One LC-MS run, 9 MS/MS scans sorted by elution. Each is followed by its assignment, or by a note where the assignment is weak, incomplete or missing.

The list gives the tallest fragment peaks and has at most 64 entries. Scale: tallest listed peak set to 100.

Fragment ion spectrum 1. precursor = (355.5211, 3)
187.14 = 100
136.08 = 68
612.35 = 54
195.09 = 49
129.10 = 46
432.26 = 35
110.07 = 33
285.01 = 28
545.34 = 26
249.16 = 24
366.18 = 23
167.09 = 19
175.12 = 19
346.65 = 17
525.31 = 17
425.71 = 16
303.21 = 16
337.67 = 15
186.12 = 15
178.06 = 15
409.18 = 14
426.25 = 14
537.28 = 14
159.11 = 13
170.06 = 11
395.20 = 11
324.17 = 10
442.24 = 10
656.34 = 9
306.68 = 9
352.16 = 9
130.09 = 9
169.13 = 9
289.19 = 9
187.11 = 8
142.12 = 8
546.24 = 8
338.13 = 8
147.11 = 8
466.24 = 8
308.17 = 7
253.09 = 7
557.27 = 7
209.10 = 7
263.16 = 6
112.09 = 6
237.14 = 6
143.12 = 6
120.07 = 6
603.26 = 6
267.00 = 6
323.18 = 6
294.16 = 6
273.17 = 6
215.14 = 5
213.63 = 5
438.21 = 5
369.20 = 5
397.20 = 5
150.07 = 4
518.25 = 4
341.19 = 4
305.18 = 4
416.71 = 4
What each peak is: none made
Proposed sequence: unidentified
Precursor neutral mass: 1063.541 Da

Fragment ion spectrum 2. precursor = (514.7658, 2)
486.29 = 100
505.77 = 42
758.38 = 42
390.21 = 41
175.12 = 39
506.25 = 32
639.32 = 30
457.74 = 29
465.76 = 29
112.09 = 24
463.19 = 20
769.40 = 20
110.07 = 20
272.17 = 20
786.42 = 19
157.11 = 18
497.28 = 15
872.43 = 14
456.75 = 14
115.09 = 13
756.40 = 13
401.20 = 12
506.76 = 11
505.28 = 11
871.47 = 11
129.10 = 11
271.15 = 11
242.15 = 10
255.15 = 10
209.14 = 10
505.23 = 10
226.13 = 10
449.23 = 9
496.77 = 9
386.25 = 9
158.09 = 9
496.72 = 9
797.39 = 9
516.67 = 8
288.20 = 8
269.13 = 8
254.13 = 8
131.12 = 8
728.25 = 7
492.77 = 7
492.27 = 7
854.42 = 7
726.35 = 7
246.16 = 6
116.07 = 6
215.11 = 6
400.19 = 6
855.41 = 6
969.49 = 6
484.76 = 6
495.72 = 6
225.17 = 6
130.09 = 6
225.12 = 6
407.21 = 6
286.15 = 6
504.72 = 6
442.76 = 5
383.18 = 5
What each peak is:
175.12: y1
758.38: y6
872.43: y7
271.15: b2
854.42: b7
157.11: y1-H2O
158.09: y1-NH3
286.15: y2-H2O
855.41: y7-NH3
254.13: b2-NH3
506.25: prec-NH3^2+
112.09: Imm-R-NH3
Proposed sequence: RNPQTQER (prob. 0.40)
Precursor neutral mass: 1027.517 Da

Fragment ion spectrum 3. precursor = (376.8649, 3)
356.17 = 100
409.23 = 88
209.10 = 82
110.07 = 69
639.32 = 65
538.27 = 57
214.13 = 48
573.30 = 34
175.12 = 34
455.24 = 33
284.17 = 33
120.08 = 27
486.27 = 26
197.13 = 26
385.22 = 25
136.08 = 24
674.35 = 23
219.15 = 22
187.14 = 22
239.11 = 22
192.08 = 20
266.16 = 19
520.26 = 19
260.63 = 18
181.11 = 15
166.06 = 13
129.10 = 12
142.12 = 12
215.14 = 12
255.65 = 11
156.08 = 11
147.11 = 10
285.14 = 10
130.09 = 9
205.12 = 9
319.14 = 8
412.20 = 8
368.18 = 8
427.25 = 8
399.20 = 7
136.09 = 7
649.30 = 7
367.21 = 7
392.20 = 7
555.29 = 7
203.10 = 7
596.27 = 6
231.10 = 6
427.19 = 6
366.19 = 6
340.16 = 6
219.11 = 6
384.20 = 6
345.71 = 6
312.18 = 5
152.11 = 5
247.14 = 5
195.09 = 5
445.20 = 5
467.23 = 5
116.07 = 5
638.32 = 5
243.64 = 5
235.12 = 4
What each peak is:
175.12: y1
573.30: y5
674.35: y6
285.14: b2
455.24: b4
555.29: y5-H2O
538.27: b5-H2O
427.25: a4
110.07: Imm-H
120.08: Imm-F
Proposed sequence: FHGITPTEAR (prob. 0.55)
Precursor neutral mass: 1127.573 Da

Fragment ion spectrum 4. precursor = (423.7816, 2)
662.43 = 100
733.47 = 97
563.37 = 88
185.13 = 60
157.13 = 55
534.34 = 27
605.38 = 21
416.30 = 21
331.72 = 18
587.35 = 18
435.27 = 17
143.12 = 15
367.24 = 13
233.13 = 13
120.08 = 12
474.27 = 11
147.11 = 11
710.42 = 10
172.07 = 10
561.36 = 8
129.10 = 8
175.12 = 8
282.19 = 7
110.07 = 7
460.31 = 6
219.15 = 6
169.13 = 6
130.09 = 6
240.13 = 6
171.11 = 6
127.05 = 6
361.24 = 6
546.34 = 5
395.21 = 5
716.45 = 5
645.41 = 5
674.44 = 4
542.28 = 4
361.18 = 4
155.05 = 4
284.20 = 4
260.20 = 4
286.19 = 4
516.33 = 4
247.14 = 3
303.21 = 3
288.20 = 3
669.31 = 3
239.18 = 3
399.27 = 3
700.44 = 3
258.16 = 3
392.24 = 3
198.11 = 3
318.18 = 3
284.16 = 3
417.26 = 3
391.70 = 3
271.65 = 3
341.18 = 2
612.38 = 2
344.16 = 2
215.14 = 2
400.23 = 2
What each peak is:
147.11: y1
303.21: y2
416.30: y3
563.37: y4
282.19: y4^2+
662.43: y5
331.72: y5^2+
733.47: y6
367.24: y6^2+
185.13: b2
284.20: b3
129.10: y1-H2O
130.09: y1-NH3
286.19: y2-NH3
399.27: y3-NH3
546.34: y4-NH3
645.41: y5-NH3
716.45: y6-NH3
157.13: a2
143.12: int(AV-CO)
171.11: int(AV)
219.15: int(VF-CO)
247.14: int(VF)
318.18: int(AVF)
417.26: int(FLR)
516.33: int(VFLR)
120.08: Imm-F
Proposed sequence: IAVFLRK (prob. 0.90)
Modified residues: none
Elemental formula: C41H71N11O8
Monoisotopic mass: 845.5487 Da
Cleavages seen: 6 of 6
Precursor neutral mass: 845.549 Da
Probable second peptide in the scan: GNLTVTIK, charge 2, m/z 423.26; its peaks: b2 172.07, y2 260.20, y3 361.24, y4 460.31, y5 561.36, y6 674.44

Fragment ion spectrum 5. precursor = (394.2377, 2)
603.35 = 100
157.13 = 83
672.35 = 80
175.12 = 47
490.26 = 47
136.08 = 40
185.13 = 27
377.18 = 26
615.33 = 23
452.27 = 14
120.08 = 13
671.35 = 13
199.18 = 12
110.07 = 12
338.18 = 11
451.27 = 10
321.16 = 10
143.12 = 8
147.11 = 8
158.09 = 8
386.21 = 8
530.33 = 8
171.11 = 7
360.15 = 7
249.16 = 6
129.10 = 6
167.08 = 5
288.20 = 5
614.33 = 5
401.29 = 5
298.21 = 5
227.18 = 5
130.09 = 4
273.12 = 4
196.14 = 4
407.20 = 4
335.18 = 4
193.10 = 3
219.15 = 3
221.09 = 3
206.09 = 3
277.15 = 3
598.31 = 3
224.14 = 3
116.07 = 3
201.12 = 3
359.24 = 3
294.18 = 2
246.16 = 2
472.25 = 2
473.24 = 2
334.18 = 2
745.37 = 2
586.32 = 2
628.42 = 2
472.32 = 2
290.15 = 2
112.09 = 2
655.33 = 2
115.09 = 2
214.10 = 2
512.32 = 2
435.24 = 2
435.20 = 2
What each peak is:
175.12: y1
290.15: y2
377.18: y3
490.26: y4
603.35: y5
185.13: b2
298.21: b3
158.09: y1-NH3
273.12: y2-NH3
360.15: y3-NH3
472.25: y4-H2O
473.24: y4-NH3
586.32: y5-NH3
157.13: a2
199.18: int(IL-CO)
201.12: int(LS)
227.18: int(IL)
112.09: Imm-R-NH3
Proposed sequence: AILLSDR (prob. 0.80)
Precursor neutral mass: 786.461 Da

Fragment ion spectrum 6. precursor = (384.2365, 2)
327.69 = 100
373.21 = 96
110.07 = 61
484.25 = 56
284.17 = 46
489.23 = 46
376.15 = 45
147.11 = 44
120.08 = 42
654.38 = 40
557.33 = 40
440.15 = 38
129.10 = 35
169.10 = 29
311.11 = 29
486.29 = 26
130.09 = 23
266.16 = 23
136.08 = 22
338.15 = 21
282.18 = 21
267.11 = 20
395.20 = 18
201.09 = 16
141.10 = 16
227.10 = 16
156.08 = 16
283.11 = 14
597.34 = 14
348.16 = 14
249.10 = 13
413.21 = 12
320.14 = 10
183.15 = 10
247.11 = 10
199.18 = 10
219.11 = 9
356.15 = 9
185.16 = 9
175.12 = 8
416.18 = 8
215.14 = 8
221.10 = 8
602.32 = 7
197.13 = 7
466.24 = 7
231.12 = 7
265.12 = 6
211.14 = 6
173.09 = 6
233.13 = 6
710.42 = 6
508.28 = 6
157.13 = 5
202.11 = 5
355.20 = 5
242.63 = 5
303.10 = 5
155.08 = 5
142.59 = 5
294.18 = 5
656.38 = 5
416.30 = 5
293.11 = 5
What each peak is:
147.11: y1
373.21: y3
486.29: y4
557.33: y5
654.38: y6
327.69: y6^2+
211.14: b2
282.18: b3
129.10: y1-H2O
130.09: y1-NH3
355.20: y3-H2O
183.15: a2
508.28: int(PALPE)
Proposed sequence: LPALPEK (prob. 0.85)
Modified residues: none
Elemental formula: C36H62N8O10
Monoisotopic mass: 766.4589 Da
Cleavages seen: 5 of 6
Precursor neutral mass: 766.458 Da

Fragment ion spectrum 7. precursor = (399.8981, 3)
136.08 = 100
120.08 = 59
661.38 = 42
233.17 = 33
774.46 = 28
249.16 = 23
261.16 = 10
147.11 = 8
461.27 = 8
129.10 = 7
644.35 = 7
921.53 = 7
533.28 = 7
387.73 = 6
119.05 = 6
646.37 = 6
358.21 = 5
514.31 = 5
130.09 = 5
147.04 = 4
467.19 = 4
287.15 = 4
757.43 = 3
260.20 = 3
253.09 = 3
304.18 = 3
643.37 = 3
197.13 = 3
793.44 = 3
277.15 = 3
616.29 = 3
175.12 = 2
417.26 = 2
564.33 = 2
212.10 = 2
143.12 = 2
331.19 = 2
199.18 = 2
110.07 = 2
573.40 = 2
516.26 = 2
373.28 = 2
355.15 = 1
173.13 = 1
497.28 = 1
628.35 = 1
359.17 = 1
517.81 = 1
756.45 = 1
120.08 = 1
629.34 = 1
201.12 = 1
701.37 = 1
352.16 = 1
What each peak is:
147.11: y1
646.37: y5
774.46: y6
387.73: y6^2+
921.53: y7
461.27: y7^2+
277.15: b2
129.10: y1-H2O
130.09: y1-NH3
629.34: y5-NH3
757.43: y6-NH3
249.16: a2
197.13: int(VP)
120.08: Imm-F
136.08: Imm-Y
Proposed sequence: LYFKRVPM[Oxidation]K (prob. 0.50)
Precursor neutral mass: 1196.672 Da

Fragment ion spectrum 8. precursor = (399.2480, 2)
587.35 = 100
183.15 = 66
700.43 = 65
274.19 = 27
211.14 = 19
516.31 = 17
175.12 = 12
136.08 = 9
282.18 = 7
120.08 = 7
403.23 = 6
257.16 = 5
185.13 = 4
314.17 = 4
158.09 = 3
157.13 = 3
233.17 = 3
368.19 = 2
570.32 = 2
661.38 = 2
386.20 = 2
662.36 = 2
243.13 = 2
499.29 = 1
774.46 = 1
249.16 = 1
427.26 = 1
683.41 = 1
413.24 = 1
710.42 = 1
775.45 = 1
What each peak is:
175.12: y1
403.23: y3
516.31: y4
587.35: y5
211.14: b2
282.18: b3
158.09: y1-NH3
386.20: y3-NH3
499.29: y4-NH3
570.32: y5-NH3
183.15: a2
157.13: int(AI-CO)
185.13: int(AI)
413.24: int(AIDL)
Proposed sequence: IPAIDLR (prob. 0.40) or PIAIDLR (prob. 0.20)
Two adjacent residues could be the other way round.
Precursor neutral mass: 796.481 Da

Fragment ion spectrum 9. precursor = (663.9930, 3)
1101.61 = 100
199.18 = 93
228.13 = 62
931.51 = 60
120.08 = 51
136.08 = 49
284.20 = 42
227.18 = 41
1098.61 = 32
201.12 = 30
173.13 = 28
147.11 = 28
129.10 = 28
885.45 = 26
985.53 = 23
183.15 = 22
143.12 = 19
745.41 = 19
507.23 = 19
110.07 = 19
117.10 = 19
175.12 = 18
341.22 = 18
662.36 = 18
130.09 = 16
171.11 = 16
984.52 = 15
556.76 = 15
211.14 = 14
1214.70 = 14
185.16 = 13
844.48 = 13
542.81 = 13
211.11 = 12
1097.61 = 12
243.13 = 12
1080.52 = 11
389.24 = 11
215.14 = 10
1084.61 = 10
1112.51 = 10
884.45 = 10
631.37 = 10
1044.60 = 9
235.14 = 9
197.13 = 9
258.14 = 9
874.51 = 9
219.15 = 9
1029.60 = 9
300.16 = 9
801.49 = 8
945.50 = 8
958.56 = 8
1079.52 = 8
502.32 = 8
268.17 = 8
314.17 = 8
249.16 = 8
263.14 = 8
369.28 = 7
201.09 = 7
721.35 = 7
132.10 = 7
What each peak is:
147.11: y1
389.24: y3
215.14: b2
1112.51: b10
556.76: b10^2+
129.10: y1-H2O
130.09: y1-NH3
197.13: b2-H2O
120.08: Imm-F
136.08: Imm-Y
Proposed sequence: TLDSSYDKTTIDFNELK (prob. 0.45)
Precursor neutral mass: 1988.957 Da

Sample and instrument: The sample was digested using trypsin. Instrument used: Orbitrap Exploris 480. Fragmentation used: HCD.